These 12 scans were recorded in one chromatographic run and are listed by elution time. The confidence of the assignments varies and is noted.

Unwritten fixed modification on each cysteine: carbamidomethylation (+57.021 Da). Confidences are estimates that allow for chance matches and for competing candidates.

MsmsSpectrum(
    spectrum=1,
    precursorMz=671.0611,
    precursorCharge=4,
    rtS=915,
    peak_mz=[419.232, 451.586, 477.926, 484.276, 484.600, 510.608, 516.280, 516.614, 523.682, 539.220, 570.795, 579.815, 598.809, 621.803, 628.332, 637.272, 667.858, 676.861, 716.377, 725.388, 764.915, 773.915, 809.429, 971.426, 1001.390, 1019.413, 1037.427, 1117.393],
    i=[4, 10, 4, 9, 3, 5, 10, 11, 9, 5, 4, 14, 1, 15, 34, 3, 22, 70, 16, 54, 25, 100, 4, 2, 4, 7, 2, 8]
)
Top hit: S(ph)HSGTSPDNTAPPPPPPRPQPSHSR
P(correct): 0.45
Other candidates: SHSGTS(ph)PDNTAPPPPPPRPQPSHSR - 0.25; SHS(ph)GTSPDNTAPPPPPPRPQPSHSR - 0.10; SHSGT(ph)SPDNTAPPPPPPRPQPSHSR - 0.05
These differ only in where the modification sits.
Source protein: RalBP1-associated Eps domain-containing protein 1 (REPS1, Q96D71); Taxon: Homo sapiens
Interpreted peaks under the best match: y10++ = 579.815 | y11++ = 628.332 | y11+++ = 419.232 | y12++ = 676.861 | y12+++ = 451.586 | y13++ = 725.388 | y14++ = 773.915 | y14+++ = 516.280 | y15++ = 809.429 | y10-H2O++ = 570.795 | y12-H2O++ = 667.858 | y13-H2O++ = 716.377 | y14-H2O++ = 764.915 | b6-H3PO4 = 539.220 | b10-H2O++ = 523.682 | b11-H3PO4 = 1037.427 | b11-H2O = 1117.393 | y14+++ M+1 = 516.614

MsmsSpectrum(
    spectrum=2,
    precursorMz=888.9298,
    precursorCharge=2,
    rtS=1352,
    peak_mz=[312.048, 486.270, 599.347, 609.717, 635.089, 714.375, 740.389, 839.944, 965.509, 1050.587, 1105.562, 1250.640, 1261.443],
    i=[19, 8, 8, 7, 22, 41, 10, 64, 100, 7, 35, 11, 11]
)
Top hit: SISASKAS(ph)PPGDLQNPK
P(correct): 0.90
Molecular formula: C72H122N21O29P; Source protein: DNA fragmentation factor subunit alpha (DFFA, O00273); Taxon: Homo sapiens
Interpreted peaks: y4 = 486.270 | y5 = 599.347 | y6 = 714.375 | y9 = 965.509 | y11-H3PO4 = 1105.562 | precursor-H3PO4++ = 839.944

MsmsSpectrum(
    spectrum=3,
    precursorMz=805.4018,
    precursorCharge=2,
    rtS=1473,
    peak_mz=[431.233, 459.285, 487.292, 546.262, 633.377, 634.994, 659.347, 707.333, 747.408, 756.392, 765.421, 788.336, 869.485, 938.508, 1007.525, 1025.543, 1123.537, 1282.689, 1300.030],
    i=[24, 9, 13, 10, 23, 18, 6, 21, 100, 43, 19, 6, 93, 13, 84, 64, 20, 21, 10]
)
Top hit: KTSAVSS(ph)PLLDQQR
P(correct): 0.95
Molecular formula: C64H113N20O26P; Source protein: Zinc finger CCCH domain-containing protein 13 (ZC3H13, Q5T200); Taxon: Homo sapiens
Interpreted peaks: y3 = 431.233 | y4 = 546.262 | y5 = 659.347 | y7 = 869.485 | y9 = 1123.537 | b5 = 487.292 | y8-H3PO4 = 938.508 | y9-H3PO4 = 1025.543 | y12-H3PO4 = 1282.689

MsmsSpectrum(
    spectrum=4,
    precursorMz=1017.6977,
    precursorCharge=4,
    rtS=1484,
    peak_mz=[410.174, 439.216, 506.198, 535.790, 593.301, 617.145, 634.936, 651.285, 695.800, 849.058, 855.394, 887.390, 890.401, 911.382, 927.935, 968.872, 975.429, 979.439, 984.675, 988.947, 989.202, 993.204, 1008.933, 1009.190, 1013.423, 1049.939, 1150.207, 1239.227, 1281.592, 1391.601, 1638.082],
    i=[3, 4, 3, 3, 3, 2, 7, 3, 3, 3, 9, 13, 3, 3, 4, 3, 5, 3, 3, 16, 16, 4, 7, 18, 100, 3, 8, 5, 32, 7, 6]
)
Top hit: QQHEGAQGALDSGEPPQCRS(ph)PEGEQEDRPGLHAYEK
P(correct): 0.55
Interpreted peaks: y3 = 439.216 | y9++ = 535.790 | y10++ = 593.301 | y16++ = 927.935 | y22+++ = 887.390 | b6 = 651.285 | y22-H3PO4++ = 1281.592 | b4-NH3 = 506.198 | b8-NH3++ = 410.174 | b14-H2O++ = 695.800 | precursor-H3PO4++++ = 993.204 | precursor-NH3++++ = 1013.423

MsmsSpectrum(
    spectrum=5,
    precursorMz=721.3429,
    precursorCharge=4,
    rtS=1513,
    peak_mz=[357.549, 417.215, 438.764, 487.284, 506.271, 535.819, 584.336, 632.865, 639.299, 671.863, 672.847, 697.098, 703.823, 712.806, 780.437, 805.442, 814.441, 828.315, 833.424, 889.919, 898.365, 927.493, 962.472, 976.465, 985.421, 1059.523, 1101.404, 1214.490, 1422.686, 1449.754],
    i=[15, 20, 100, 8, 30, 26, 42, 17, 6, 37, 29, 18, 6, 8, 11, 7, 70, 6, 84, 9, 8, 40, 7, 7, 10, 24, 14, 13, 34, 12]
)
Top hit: RRPGAQPLPPPPPS(ph)QS(ph)PEPTEPHPR
P(correct): 0.90
Molecular formula: C120H190N38O41P2; Source protein: Methyl-CpG-binding domain protein 1 (MBD1, Q9UIS9); Taxon: Homo sapiens
Interpreted peaks: y7 = 833.424 | y7++ = 417.215 | y8 = 962.472 | y9 = 1059.523 | b8++ = 438.764 | b9++ = 487.284 | b10++ = 535.819 | b10+++ = 357.549 | b11++ = 584.336 | b12++ = 632.865 | y15-NH3++ = 898.365 | b18-H3PO4++ = 976.465

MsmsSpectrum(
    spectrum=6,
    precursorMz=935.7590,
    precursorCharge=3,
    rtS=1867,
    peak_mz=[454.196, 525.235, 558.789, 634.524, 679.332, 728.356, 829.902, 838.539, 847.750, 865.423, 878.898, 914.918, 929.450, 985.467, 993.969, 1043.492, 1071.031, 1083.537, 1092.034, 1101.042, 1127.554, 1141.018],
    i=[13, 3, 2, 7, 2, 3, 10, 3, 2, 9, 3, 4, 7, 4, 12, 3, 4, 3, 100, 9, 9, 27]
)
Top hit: (pyro)-QVAGDAPVEQATAETAS(ph)PVHREEHGR
P(correct): 0.65
Other candidates: (pyro)-QVAGDAPVEQATAET(ph)ASPVHREEHGR - 0.15; (pyro)-QVAGDAPVEQAT(ph)AETASPVHREEHGR - 0.10
These differ only in where the modification sits.
Source protein: Ras-responsive element-binding protein 1 (RREB1, Q92766); Taxon: Homo sapiens
Interpreted peaks under the best match: y9++ = 558.789 | y15++ = 878.898 | y20++ = 1141.018 | b5 = 454.196 | b6 = 525.235 | y15-H3PO4++ = 829.902 | y16-H3PO4++ = 865.423 | y17-H3PO4++ = 929.450 | y18-H3PO4++ = 993.969 | y20-H3PO4++ = 1092.034 | y21-H3PO4++ = 1127.554

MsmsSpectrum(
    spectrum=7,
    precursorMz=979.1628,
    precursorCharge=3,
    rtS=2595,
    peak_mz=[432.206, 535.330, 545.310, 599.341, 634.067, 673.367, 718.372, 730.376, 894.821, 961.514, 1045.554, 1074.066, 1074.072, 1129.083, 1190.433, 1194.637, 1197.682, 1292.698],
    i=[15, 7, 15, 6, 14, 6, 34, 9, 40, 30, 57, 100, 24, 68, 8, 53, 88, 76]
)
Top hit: SS(ph)PPVLQGPAPAGFSQHPGLLVPHTHAR
P(correct): 0.75
Other candidates: S(ph)SPPVLQGPAPAGFSQHPGLLVPHTHAR - 0.15
These differ only in where the modification sits.
Source protein: Protein transport protein Sec16A (SEC16A, O15027); Taxon: Homo sapiens
Interpreted peaks under the best match: y6 = 718.372 | y11 = 1197.682 | y11++ = 599.341 | y18++ = 961.514 | y20++ = 1045.554 | y21++ = 1074.066 | y23++ = 1194.637 | y25++ = 1292.698 | y22-H2O++ = 1129.083

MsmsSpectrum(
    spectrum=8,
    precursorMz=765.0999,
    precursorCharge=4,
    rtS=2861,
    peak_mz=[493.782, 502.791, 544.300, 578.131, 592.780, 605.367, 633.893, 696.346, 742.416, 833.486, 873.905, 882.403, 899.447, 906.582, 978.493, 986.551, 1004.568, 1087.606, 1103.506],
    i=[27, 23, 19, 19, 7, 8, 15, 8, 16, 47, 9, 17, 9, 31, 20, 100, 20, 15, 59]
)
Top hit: LGKPS(ph)AHASQSFCESSSETPFHFTLPK
P(correct): 0.10
Other candidates: LGKPSAHASQSFCES(ph)SSETPFHFTLPK - 0.10; LGKPSAHASQSFCESS(ph)SETPFHFTLPK - 0.10; LGKPSAHAS(ph)QSFCESSSETPFHFTLPK - 0.10
These differ only in where the modification sits.
Interpreted peaks under the best match: y5 = 605.367 | y6 = 742.416 | y8 = 986.551 | y8++ = 493.782 | y9 = 1087.606 | y9++ = 544.300

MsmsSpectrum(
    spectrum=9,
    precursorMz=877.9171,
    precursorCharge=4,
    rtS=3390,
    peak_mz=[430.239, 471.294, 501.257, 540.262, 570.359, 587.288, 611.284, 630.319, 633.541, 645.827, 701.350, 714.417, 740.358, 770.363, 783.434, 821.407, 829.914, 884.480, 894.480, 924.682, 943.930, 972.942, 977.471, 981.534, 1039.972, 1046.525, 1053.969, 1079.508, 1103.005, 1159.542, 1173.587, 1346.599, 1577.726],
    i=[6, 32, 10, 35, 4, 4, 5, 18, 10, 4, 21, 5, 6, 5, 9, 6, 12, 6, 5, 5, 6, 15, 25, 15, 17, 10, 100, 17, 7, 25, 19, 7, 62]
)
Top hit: LENVLFGPHDCSHAPPDGYPIIPTS(ph)GSVPVQK
P(correct): 0.70
Other candidates: LENVLFGPHDCSHAPPDGYPIIPT(ph)SGSVPVQK - 0.15
These differ only in where the modification sits.
Source protein: Exosome complex component 10 (EXOSC10, Q01780); Taxon: Homo sapiens
Interpreted peaks under the best match: y4 = 471.294 | y5 = 570.359 | y7 = 714.417 | y10 = 1079.508 | y10++ = 540.262 | b14 = 1577.726 | b17++ = 943.930 | b19++ = 1053.969 | y8-H3PO4 = 783.434 | y9-H3PO4 = 884.480 | y10-H3PO4 = 981.534

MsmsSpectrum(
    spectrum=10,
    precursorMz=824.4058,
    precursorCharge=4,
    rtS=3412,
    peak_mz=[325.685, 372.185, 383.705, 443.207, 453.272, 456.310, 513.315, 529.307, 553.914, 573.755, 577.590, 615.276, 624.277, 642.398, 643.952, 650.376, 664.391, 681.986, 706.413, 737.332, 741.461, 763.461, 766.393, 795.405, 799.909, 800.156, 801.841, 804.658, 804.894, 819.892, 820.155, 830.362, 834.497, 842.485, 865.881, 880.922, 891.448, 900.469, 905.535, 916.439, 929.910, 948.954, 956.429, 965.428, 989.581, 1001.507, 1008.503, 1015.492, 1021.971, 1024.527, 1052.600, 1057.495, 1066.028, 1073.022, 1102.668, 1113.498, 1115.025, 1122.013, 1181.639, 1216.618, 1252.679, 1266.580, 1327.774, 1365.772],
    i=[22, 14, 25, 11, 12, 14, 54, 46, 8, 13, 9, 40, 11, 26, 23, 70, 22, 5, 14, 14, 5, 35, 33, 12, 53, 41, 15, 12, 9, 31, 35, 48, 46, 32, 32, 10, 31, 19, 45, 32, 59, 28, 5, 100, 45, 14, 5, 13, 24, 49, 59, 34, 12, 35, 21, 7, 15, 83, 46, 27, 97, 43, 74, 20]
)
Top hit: RPAERSS(ph)PGQTPEEGAQALAEFAALHGPALR
P(correct): 0.75
Other candidates: RPAERS(ph)SPGQTPEEGAQALAEFAALHGPALR - 0.20
These differ only in where the modification sits.
Source protein: Tubulin--tyrosine ligase-like protein 12 (TTLL12, Q14166); Taxon: Homo sapiens
Interpreted peaks under the best match: y5 = 513.315 | y6 = 650.376 | y6++ = 325.685 | y7 = 763.461 | y8 = 834.497 | y9 = 905.535 | y9++ = 453.272 | y10 = 1052.600 | y11 = 1181.639 | y12 = 1252.679 | y13 = 1365.772 | y20++ = 1024.527 | b10++ = 573.755 | b11++ = 624.277 | b13++ = 737.332 | b14++ = 801.841 | b15++ = 830.362 | b15+++ = 553.914 | b16++ = 865.881 | b16+++ = 577.590 | b17++ = 929.910 | b18++ = 965.428 | b18+++ = 643.952 | b19++ = 1021.971 | b20++ = 1057.495 | b21++ = 1122.013 | b24++ = 1266.580 | b7-H3PO4 = 766.393 | b7-H3PO4++ = 383.705 | b11-H2O++ = 615.276 | b17-H3PO4++ = 880.922 | b18-H3PO4++ = 916.439 | b18-H2O++ = 956.429 | b20-H3PO4++ = 1008.503 | b21-H3PO4++ = 1073.022 | b21-NH3++ = 1113.498 | precursor-H3PO4++++ = 799.909 | precursor-H2O++++ = 819.892 | precursor-NH3++++ = 820.155 | precursor-H3PO4++++ M+1 = 800.156

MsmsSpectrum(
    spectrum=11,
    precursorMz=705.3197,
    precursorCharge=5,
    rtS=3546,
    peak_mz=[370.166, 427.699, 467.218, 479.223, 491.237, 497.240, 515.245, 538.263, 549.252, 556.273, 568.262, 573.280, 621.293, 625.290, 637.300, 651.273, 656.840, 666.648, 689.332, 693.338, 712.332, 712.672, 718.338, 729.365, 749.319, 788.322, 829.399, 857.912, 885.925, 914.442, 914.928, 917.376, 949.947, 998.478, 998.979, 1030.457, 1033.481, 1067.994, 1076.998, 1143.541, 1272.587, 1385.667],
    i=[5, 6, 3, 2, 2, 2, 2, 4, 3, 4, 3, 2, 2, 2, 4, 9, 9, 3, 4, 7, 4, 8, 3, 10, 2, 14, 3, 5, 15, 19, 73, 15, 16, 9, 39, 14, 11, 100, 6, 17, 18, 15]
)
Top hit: STAPSAAASASASAAASS(ph)PAGGGAEALELLEHCGVCR
P(correct): 0.50
Other candidates: STAPSAAASASASAAAS(ph)SPAGGGAEALELLEHCGVCR - 0.15; STAPSAAAS(ph)ASASAAASSPAGGGAEALELLEHCGVCR - 0.10; STAPSAAASASAS(ph)AAASSPAGGGAEALELLEHCGVCR - 0.05
These differ only in where the modification sits.
Interpreted peaks under the best match: y4 = 491.237 | y5 = 651.273 | y6 = 788.322 | y7 = 917.376 | y8 = 1030.457 | y9 = 1143.541 | y10 = 1272.587 | y11 = 1385.667 | y11++ = 693.338 | y16++ = 885.925 | y17++ = 914.442 | y18++ = 949.947 | y19++ = 998.478 | b6 = 515.245 | b6-H2O = 497.240 | b7-H2O = 568.262

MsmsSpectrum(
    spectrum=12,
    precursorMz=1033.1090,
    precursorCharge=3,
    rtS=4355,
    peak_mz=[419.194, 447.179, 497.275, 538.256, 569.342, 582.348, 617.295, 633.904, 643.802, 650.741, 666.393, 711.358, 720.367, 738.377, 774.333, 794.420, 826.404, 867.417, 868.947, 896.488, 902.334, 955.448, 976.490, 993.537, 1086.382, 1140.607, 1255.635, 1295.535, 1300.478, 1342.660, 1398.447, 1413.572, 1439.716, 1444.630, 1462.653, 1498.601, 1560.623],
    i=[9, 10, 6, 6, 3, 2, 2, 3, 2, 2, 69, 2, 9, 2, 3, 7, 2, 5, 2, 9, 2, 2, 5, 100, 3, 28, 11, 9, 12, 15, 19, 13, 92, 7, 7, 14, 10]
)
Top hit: KTS(ph)FDQDS(ph)DVDIFPSDFPTEPPSLPR
P(correct): 0.50
Other candidates: KT(ph)SFDQDS(ph)DVDIFPSDFPTEPPSLPR - 0.35
These differ only in where the modification sits.
Source protein: DNA topoisomerase 2-beta (TOP2B, Q02880); Taxon: Homo sapiens
Interpreted peaks under the best match: y5 = 569.342 | y6 = 666.393 | y8 = 896.488 | y9 = 993.537 | y9++ = 497.275 | y10 = 1140.607 | y11 = 1255.635 | y12 = 1342.660 | y13 = 1439.716 | y13++ = 720.367 | b7 = 902.334 | b11 = 1398.447 | b24++ = 1413.572 | y13-H2O++ = 711.358 | b9-H3PO4 = 1086.382 | b11-H3PO4 = 1300.478 | b11-H3PO4++ = 650.741 | b13-H3PO4 = 1560.623

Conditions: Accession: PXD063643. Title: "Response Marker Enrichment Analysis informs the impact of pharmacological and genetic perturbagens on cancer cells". Source species: Homo sapiens. Sample conditions: strain: HL-60; material: acute myeloid leukaemia cell line cells; health: acute myeloid leukaemia; treatment: cytarabine; dose: 2 µM; time: 2 h; extract: phosphopeptide enrichment (TiO2). The proteins had been digested by trypsin. Spectra from Q Exactive.